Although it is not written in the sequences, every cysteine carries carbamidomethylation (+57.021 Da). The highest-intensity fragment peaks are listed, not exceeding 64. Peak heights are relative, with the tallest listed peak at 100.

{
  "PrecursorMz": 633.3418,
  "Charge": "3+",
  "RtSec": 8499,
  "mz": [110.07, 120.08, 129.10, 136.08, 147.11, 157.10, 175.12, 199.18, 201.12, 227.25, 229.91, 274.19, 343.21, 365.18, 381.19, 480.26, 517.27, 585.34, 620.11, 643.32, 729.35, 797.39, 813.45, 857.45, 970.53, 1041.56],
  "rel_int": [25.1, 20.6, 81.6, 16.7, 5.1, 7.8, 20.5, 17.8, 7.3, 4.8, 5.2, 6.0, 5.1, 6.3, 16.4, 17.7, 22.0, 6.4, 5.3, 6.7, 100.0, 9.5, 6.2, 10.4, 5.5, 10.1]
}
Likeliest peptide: [Carbamyl]-LSHVYTAILKPDNEVR, probability 85%
Precursor mass error: -1.2 ppm; Matched intensity: 80%; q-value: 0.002; Neutral mass: 1897.004 Da; Order not fixed by the main ion series: S2-H3, T6-I8, P11-D12, N13-E14
Labelled peaks: {"110.07": "H immonium", "129.10": "a1", "136.08": "Y immonium", "157.10": "b1", "175.12": "y1", "274.19": "y2", "365.18": "y6^2+", "381.19": "b3", "480.26": "b4", "517.27": "y4", "585.34": "b10^2+", "643.32": "b5", "729.35": "y6", "797.39": "b7-H2O", "857.45": "y7", "970.53": "y8"}

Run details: Digest: trypsin. The mass spectrometer was Q Exactive.